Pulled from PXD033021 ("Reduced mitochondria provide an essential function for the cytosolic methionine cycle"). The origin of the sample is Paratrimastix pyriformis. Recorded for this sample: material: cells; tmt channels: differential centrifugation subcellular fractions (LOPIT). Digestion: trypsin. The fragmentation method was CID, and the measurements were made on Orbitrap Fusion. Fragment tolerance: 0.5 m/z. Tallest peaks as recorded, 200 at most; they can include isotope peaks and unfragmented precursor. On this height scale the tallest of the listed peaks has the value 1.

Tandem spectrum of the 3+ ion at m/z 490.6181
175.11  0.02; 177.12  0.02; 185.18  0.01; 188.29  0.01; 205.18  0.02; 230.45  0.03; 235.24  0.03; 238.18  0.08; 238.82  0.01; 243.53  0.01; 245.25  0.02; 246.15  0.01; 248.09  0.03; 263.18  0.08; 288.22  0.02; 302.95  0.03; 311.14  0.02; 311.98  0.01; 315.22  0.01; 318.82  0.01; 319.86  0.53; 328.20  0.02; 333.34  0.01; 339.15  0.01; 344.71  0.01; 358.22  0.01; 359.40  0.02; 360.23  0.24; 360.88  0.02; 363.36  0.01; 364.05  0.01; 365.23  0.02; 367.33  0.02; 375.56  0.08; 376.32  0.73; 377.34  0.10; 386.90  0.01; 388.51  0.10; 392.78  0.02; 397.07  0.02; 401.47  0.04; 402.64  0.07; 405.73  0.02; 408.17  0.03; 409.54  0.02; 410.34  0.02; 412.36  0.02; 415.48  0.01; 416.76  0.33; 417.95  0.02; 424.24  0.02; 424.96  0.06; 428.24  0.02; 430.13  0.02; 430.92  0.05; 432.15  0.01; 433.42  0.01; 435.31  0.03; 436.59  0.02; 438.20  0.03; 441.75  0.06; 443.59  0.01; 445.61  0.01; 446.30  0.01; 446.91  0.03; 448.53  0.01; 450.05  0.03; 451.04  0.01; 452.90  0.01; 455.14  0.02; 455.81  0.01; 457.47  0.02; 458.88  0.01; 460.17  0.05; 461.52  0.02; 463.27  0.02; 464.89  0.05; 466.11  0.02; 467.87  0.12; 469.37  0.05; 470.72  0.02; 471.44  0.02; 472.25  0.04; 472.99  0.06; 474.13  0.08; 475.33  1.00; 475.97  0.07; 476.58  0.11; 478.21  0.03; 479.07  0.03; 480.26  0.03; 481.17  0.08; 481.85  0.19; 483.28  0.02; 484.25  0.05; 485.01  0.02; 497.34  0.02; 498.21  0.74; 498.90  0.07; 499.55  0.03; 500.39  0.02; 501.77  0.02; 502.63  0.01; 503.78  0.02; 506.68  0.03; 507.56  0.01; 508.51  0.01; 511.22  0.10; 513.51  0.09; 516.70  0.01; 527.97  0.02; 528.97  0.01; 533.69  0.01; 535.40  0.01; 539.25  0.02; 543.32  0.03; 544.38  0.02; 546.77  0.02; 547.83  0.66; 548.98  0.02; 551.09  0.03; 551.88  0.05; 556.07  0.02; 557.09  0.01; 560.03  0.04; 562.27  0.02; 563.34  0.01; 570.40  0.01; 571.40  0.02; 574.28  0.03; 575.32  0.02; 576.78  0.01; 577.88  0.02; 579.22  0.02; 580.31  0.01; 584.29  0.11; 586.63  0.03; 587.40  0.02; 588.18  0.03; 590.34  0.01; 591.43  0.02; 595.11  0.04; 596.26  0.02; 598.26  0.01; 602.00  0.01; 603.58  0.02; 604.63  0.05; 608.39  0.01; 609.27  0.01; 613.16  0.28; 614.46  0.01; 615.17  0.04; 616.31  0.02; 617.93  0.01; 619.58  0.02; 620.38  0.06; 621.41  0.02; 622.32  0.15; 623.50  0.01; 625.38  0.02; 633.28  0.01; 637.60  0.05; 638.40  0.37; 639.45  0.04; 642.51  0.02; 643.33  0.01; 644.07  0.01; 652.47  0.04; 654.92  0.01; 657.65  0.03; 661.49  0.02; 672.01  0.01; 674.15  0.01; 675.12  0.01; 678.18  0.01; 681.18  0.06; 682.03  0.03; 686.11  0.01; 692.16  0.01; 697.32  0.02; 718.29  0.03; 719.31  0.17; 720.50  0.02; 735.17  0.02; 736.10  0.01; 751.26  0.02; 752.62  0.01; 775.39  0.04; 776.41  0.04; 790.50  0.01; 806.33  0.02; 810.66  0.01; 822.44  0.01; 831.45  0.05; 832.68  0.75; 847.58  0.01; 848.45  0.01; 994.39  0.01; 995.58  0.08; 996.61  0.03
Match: [TMT6plex]-YNDPLYVK[TMT6plex] 99%
PTMs: a TMT 6/10/11-plex tag on the N-terminus and a TMT 6/10/11-plex tag on K8 | Formula: C64[13C]8H110N12[15N]2O18 | Error: -0.5 ppm | Share of listed intensity explained: 46% | Bond coverage: 5 of 7 | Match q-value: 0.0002 | Source protein: Adaptor protein complex 1/2 (AP-1/2) (PAPYR_2423, A0ABQ8UQC8) | Position in protein: 328-335 | Stretches of unproven order: Y1-D3
Assigned peaks: 319.86 -> y3++; 360.23 -> b4++; 376.32 -> y1+; 377.34 -> y1+ M+1; 416.76 -> b5++; 475.33 -> y2+; 498.21 -> b6++; 547.83 -> b7++; 622.32 -> b3+; 623.50 -> b3+ M+1; 638.40 -> y3+; 639.45 -> y3+ M+1; 719.31 -> b4+; 720.50 -> b4+ M+1; 995.58 -> b6+; 996.61 -> b6+ M+1